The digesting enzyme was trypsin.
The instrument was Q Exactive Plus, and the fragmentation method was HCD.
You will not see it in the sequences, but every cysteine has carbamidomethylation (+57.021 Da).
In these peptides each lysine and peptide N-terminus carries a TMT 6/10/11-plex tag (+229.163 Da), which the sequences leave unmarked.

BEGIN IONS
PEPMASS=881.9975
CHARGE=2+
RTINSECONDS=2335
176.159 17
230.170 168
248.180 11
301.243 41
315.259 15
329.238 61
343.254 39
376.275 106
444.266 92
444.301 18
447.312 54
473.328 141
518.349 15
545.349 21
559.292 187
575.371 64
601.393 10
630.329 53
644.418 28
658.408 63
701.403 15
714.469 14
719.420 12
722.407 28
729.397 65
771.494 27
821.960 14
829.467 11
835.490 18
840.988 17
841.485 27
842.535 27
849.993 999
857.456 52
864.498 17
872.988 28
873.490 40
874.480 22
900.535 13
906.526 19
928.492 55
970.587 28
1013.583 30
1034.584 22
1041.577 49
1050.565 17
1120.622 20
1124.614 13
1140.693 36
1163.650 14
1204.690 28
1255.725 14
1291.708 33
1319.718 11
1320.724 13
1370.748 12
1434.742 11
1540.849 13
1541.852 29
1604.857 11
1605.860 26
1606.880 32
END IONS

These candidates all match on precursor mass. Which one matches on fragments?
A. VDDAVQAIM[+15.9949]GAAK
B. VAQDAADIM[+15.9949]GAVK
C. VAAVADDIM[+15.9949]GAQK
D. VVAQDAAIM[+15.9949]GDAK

Answer: A
The matched b and y ions number 19 for A, 4 for B, 4 for C and 4 for D.

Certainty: 99%
Identified fragments:
cleaved tag	230.170
a(1)	301.243
b(1)	329.238
y(1)	376.275
b(2)	444.266
y(2)	447.312
y(3)	518.349
b(3)	559.292
y(4)	575.371
b(4)	630.329
y(5)-CH4SO	658.408
a(5)	701.403
y(5)	722.407
b(5)	729.397
y(6)-CH4SO	771.494
y(6)	835.490
prec-CH4SO++	849.993
b(6)	857.456
prec-H2O++	872.988
prec-H2O++ M+1	873.490
y(7)	906.526
b(7)	928.492
y(8)-CH4SO	970.587
a(8)	1013.583
y(8)	1034.584
b(8)	1041.577
b(9)-CH4SO	1124.614
y(10)-CH4SO	1140.693
y(10)	1204.690
y(11)-CH4SO	1255.725
y(11)	1319.718
y(11) M+1	1320.724
y(12)-CH4SO	1370.748
y(12)	1434.742